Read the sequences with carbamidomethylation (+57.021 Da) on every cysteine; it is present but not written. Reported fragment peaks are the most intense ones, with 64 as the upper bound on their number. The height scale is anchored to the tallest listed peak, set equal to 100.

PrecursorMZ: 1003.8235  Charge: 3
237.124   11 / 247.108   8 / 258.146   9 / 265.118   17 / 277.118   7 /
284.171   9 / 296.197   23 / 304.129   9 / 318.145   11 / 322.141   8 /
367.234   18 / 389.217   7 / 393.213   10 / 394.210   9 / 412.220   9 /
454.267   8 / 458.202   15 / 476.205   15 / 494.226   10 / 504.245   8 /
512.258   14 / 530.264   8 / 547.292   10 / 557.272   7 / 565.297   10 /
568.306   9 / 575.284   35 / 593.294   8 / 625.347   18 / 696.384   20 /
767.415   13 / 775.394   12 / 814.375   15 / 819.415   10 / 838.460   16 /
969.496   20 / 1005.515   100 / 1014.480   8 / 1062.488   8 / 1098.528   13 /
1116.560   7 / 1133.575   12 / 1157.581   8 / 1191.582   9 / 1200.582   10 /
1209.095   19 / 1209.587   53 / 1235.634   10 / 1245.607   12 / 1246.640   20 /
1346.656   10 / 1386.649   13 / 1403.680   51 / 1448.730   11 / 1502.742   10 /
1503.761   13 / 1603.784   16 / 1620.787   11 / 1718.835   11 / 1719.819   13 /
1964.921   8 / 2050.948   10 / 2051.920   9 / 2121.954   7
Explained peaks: y2+ 284.171 | y4+ 512.258 | y5+ 625.347 | y6+ 696.384 | y7+ 767.415 | y8+ 838.460 | y9+ 969.496 | y10+ 1098.528 | y11+ 1245.607 | y12+ 1346.656 | y13+ 1403.680 | y14+ 1502.742 | y15+ 1603.784 | y16+ 1718.835 | y19+ 2050.948 | y20+ 2121.954 | y23++ 1209.095 | b5+ 494.226 | b6+ 593.294 | y13-NH3+ 1386.649 | y23-NH3++ 1200.582 | b3-H2O+ 318.145 | b5-H2O+ 476.205 | b6-H2O+ 575.284 | a6+ 565.297 | int(TGV) 258.146 | int(VPV) 296.197 | int(YTG-H2O) 304.129 | int(YTG) 322.141 | int(PVVA) 367.234 | int(PVVAS) 454.267 | int(PVVASN) 568.306 | y23++ isotope 1209.587
Call: ATYTGVPVVASNMDTVGTFEMAAALNNHK 99%
PTMs: none; Monoisotopic mass: 3008.4372 Da; Bonds covered: 18 of 28; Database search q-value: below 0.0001; Measured neutral mass: 3008.449 Da; Residues the ladder does not order: A1-G5, P7-V9, S11-M13, H28-K29

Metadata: The proteins underwent trypsin digestion. Fragmentation was done with HCD.